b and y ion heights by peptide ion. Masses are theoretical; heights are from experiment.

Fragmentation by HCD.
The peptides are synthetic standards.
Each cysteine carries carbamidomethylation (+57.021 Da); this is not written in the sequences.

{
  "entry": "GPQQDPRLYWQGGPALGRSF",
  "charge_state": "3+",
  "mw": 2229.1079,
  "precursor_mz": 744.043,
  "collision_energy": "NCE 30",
  "m_z": [155.0815, 166.0863, 253.1183, 283.1401, 374.2110, 390.1934, 402.7218, 409.2194, 411.1987, 446.7354, 466.2408, 495.2618, 526.2256, 528.2671, 579.3250, 588.3015, 621.3067, 650.3621, 685.3360, 713.8467, 742.3575, 747.4148, 804.4257, 804.4363, 852.9521, 861.4577, 892.4636, 910.4656, 911.4552, 974.4948, 989.5057, 989.5163, 1038.5242, 1055.5269, 1175.5956, 1241.6062, 1338.6589, 1369.6648, 1426.6863, 1451.7430, 1483.7076],
  "rel_int": [13, 2, 1, 9, 12, 1, 2, 1, 5, 1, 14, 1, 10, 2, 10, 1, 3, 6, 4, 1, 2, 18, 11, 11, 100, 39, 2, 4, 2, 11, 9, 9, 10, 6, 4, 4, 1, 1, 1, 1, 1],
  "ann": ["b2+", "y1+", "y2+", "b3+", "y7++", "b7++", "y8++", "y3+", "b4+", "b8++", "y4+", "y10++", "b5+", "b9++", "y5+", "y11++", "b10++", "y6+", "b11++", "b12++", "b13++", "y7+", "y14++", "y8+", "y15++", "y9+", "b8+", "y16++", "b17++", "y17++", "b18++", "y10+", "y18++", "b9+", "y11+", "b10+", "y12+", "b11+", "b12+", "y13+", "b13+"]
}

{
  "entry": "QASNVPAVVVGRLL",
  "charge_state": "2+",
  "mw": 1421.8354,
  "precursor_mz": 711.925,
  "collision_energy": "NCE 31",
  "m_z": [200.1030, 287.1350, 401.1779, 401.2871, 458.3085, 462.3055, 500.2463, 511.8397, 557.3770, 646.3777, 656.4454, 668.3362, 755.5138, 767.4046, 826.5509, 866.4730, 923.6036, 1022.6721, 1136.7150, 1223.7471, 1294.7842],
  "rel_int": [7, 2, 7, 1, 5, 4, 6, 1, 7, 1, 10, 1, 5, 1, 4, 1, 100, 4, 4, 11, 1],
  "ann": ["b2+", "b3+", "b4+", "y3+", "y4+", "y9++", "b5+", "y10++", "y5+", "b13++", "y6+", "b7+", "y7+", "b8+", "y8+", "b9+", "y9+", "y10+", "y11+", "y12+", "y13+"]
}

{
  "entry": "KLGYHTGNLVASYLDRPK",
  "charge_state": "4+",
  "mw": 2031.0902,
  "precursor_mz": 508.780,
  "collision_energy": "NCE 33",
  "m_z": [147.1128, 200.6370, 242.1863, 244.1656, 291.1522, 300.1686, 314.6925, 396.2242, 400.2667, 436.2247, 439.7402, 462.2711, 475.2587, 492.7667, 515.2936, 524.7929, 542.3009, 577.8195, 597.6443, 599.3300, 621.3355, 628.3777, 635.3390, 638.3564, 666.8671, 717.3910, 791.4410, 871.4421, 878.4730, 949.5101, 984.5261],
  "rel_int": [23, 6, 3, 9, 4, 3, 18, 19, 22, 61, 16, 4, 20, 92, 94, 9, 31, 24, 8, 10, 20, 100, 11, 5, 5, 4, 35, 13, 39, 42, 8],
  "ann": ["y1+", "y3++", "b2+", "y2+", "b8+++", "b5++", "y5++", "y6++", "y3+", "b8++", "y7++", "b4+", "y8++", "b9++", "y4+", "y9++", "b10++", "b11++", "y16+++", "b5+", "b12++", "y5+", "y17+++", "y11++", "y12++", "y13++", "y6+", "b8+", "y7+", "y8+", "b9+"]
}

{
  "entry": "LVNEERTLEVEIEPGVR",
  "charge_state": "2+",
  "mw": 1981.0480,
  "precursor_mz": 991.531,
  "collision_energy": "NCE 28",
  "m_z": [175.1190, 428.2616, 557.3042, 670.3882, 699.3910, 763.9123, 799.4308, 828.4336, 898.4993, 934.9893, 1084.5634, 1140.6259, 1183.6317, 1241.6736, 1312.6743, 1554.8010, 1807.9436],
  "rel_int": [22, 100, 6, 15, 24, 29, 7, 4, 13, 3, 11, 6, 4, 9, 11, 37, 4],
  "ann": ["y1+", "y4+", "y5+", "y6+", "y12++", "y13++", "y7+", "y14++", "y8+", "y16++", "b9+", "y10+", "b10+", "y11+", "b11+", "b13+", "b16+"]
}

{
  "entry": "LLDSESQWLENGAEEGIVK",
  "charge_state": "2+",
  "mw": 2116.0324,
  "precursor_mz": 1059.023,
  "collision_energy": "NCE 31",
  "m_z": [147.1128, 227.1754, 246.1812, 342.2024, 359.2653, 416.2867, 429.2344, 523.2617, 545.3293, 558.2770, 645.3090, 672.8433, 674.3719, 745.4091, 773.3676, 802.4305, 916.4734, 959.4469, 1045.5160, 1072.5310, 1158.6001, 1344.6794, 1472.7380, 1559.7700, 1688.8126, 1758.7817, 1775.8446, 1890.8716],
  "rel_int": [21, 35, 37, 37, 7, 53, 15, 1, 38, 14, 8, 1, 33, 15, 15, 49, 70, 20, 93, 8, 100, 82, 14, 33, 6, 2, 5, 4],
  "ann": ["y1+", "b2+", "y2+", "b3+", "y3+", "y4+", "b4+", "y10++", "y5+", "b5+", "b6+", "y12++", "y6+", "y7+", "b7+", "y8+", "y9+", "b8+", "y10+", "b9+", "y11+", "y12+", "y13+", "y14+", "y15+", "b16+", "y16+", "y17+"]
}

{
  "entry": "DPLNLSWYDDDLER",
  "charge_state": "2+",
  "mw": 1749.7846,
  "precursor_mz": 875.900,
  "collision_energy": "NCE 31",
  "m_z": [175.1190, 213.0870, 304.1616, 326.1711, 417.2456, 440.2140, 532.2725, 553.2980, 640.3301, 647.2995, 762.3264, 826.4094, 925.3898, 1111.4691, 1198.5011, 1311.5852, 1425.6281, 1538.7122],
  "rel_int": [16, 34, 5, 34, 23, 52, 24, 30, 8, 22, 24, 3, 50, 53, 100, 31, 30, 5],
  "ann": ["y1+", "b2+", "y2+", "b3+", "y3+", "b4+", "y4+", "b5+", "b6+", "y5+", "y6+", "b7+", "y7+", "y8+", "y9+", "y10+", "y11+", "y12+"]
}

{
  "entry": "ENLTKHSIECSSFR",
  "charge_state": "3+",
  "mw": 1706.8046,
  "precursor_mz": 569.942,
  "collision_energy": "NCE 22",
  "m_z": [175.1190, 244.0928, 322.1874, 328.6447, 357.1768, 362.1928, 393.1660, 405.7089, 409.2194, 449.7080, 458.2245, 462.2509, 493.2240, 496.2514, 526.7722, 561.7535, 586.3195, 606.7875, 625.8010, 650.3035, 656.2820, 676.3248, 693.8195, 723.3784, 732.8668, 785.3246, 789.8883, 810.4105, 898.4088, 985.4407, 1052.5371, 1122.4996],
  "rel_int": [10, 48, 5, 13, 15, 6, 15, 16, 14, 8, 4, 38, 14, 40, 40, 37, 2, 14, 23, 4, 61, 98, 3, 4, 100, 85, 11, 5, 10, 7, 3, 3],
  "ann": ["y1+", "b2+", "y2+", "y5++", "b3+", "b6++", "y6++", "b7++", "y3+", "y7++", "b4+", "b8++", "y8++", "y4+", "b9++", "y9++", "b5+", "b10++", "y10++", "b11++", "y5+", "y11++", "b12++", "b6+", "y12++", "y6+", "y13++", "b7+", "y7+", "y8+", "b9+", "y9+"]
}

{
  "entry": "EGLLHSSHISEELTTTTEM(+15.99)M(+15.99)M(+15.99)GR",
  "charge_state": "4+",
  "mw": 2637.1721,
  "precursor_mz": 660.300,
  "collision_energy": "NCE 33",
  "m_z": [175.1190, 187.0713, 190.0916, 232.1404, 300.1554, 337.1270, 379.1758, 431.2143, 487.7563, 526.2112, 531.2723, 550.2984, 595.7936, 637.3304, 673.2466, 716.8570, 767.3808, 802.2892, 861.4213, 903.3369, 974.5054, 1004.3846],
  "rel_int": [60, 55, 10, 57, 68, 16, 26, 67, 15, 61, 41, 20, 65, 44, 73, 70, 16, 58, 100, 42, 61, 16],
  "ann": ["y1+", "b2+", "y3++", "y2+", "b3+", "y5++", "y3+", "b8++", "b9++", "y4+", "b10++", "b5+", "b11++", "b6+", "y5+", "b13++", "b14++", "y6+", "b8+", "y7+", "b9+", "y8+"]
}

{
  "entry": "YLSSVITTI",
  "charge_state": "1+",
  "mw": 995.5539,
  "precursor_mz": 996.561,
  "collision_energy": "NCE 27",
  "m_z": [233.1496, 277.1547, 334.1973, 364.1867, 447.2813, 451.2187, 550.2871, 663.3712, 764.4189, 865.4666],
  "rel_int": [18, 43, 13, 34, 9, 14, 100, 48, 20, 16],
  "ann": ["y2+", "b2+", "y3+", "b3+", "y4+", "b4+", "b5+", "b6+", "b7+", "b8+"]
}

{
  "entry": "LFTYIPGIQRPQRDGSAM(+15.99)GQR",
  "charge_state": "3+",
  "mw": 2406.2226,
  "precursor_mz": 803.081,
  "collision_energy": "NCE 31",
  "m_z": [175.1190, 261.1598, 360.1990, 362.2074, 525.2708, 609.7858, 638.3548, 722.3250, 836.9185, 843.4597, 885.4448, 941.9869, 1023.5185, 1024.5227, 1074.0424, 1147.5765],
  "rel_int": [50, 97, 17, 100, 27, 7, 7, 25, 16, 26, 64, 11, 7, 12, 19, 10],
  "ann": ["y1+", "b2+", "y3+", "b3+", "b4+", "y11++", "b5+", "y7+", "y15++", "b14++", "y16++", "y17++", "y18++", "b18++", "y19++", "y20++"]
}

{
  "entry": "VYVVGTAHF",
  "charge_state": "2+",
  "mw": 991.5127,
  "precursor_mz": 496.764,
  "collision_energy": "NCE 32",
  "m_z": [166.0863, 263.1390, 303.1452, 362.2074, 374.1823, 475.2299, 532.2514, 631.3198, 730.3882, 893.4516],
  "rel_int": [36, 100, 75, 22, 12, 6, 57, 72, 80, 17],
  "ann": ["y1+", "b2+", "y2+", "b3+", "y3+", "y4+", "y5+", "y6+", "y7+", "y8+"]
}

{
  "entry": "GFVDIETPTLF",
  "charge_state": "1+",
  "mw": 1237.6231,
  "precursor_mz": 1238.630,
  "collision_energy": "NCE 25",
  "m_z": [477.2708, 532.2766, 578.3184, 661.3192, 762.3668, 960.4673, 1073.5514],
  "rel_int": [100, 15, 46, 12, 79, 20, 58],
  "ann": ["y4+", "b5+", "y5+", "b6+", "b7+", "b9+", "b10+"]
}